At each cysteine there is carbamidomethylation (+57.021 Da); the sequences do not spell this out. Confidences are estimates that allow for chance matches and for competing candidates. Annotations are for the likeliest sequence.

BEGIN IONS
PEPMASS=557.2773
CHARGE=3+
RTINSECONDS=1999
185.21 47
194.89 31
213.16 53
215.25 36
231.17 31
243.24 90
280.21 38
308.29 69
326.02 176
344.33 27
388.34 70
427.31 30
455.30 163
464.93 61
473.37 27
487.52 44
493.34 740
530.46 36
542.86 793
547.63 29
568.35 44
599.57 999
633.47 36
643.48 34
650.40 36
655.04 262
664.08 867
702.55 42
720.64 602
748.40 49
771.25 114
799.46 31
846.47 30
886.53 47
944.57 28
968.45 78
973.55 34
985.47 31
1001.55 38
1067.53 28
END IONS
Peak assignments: 388.34: y3, 650.40: y5, 464.93: y7++, 985.47: y8, 493.34: y8++, 542.86: y9++, 599.57: y10++, 664.08: y11++, 720.64: y12++, 771.25: y13++, 231.17: b2, 344.33: b3, 473.37: b4, 243.24: y4-H2O++, 968.45: y8-NH3, 1067.53: y9-NH3, 655.04: y11-H2O++, 213.16: b2-H2O, 455.30: b4-H2O, 568.35: b5-H2O, 326.02: y5++ or b3-H2O
Top candidate: ETLELVGYDFDRGR (almost certain)
Modified residues: none | Calculated monoisotopic mass: 1668.8107 Da | Explained intensity: 88% | Bond coverage: 9 of 13 | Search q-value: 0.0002 | Neutral mass: 1668.810 Da | Residues whose order the peaks leave open: Y8-D9, F10-D11, R12-R14

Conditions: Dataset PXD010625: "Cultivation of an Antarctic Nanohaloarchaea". Sample details: run type: fraction series; organism: Candidatus Nanohaloarchaeum antarcticus with Halorubrum lacusprofundi (enrichment co-culture); material: cells (whole cell protein extract); extract: SDS-PAGE gel slice, in-gel trypsin digest; fraction: gel slice 52-95 kDa. The protease used was trypsin. Source instrument: Orbitrap Fusion Lumos. Low-resolution MS/MS; allow 0.5 m/z on fragment masses.